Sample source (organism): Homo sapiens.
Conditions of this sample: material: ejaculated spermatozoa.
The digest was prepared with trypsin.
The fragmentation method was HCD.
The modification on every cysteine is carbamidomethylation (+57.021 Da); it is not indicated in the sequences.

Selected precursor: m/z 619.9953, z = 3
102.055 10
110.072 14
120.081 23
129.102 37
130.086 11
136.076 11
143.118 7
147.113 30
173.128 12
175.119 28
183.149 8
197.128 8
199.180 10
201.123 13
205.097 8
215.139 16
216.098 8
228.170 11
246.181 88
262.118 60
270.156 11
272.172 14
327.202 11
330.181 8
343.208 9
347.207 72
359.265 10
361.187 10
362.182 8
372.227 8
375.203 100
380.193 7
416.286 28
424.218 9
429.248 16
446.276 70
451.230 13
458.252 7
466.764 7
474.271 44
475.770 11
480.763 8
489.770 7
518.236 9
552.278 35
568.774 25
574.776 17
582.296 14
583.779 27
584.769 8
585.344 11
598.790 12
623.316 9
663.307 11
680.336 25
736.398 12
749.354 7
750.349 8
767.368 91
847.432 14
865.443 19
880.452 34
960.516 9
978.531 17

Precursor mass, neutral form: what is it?
It comes to 1856.964 Da, via (m/z − 1.00728) × 3.

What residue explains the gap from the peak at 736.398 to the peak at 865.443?
Subtraction gives 129.045, which matches the residue mass of glutamate (E) (129.043).

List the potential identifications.
ELHKDIEILSQTFER
Chance of being right: 99%

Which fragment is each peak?
mz,ion
175.119,y1
451.230,y3
552.278,y4
680.336,y5
767.368,y6
880.452,y7
380.193,b3
623.316,b5
736.398,b6
865.443,b7
978.531,b8
489.770,b8++
663.307,y5-NH3
749.354,y6-H2O
362.182,b3-H2O
847.432,b7-H2O
424.218,b7-H2O++
960.516,b8-H2O
480.763,b8-H2O++
102.055,a1
215.139,a2
110.072,imm(H)
120.081,imm(F)

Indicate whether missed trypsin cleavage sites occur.
Count: 1. Location: after K4.

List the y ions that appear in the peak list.
y1, y3, y4, y5, y6 and y7.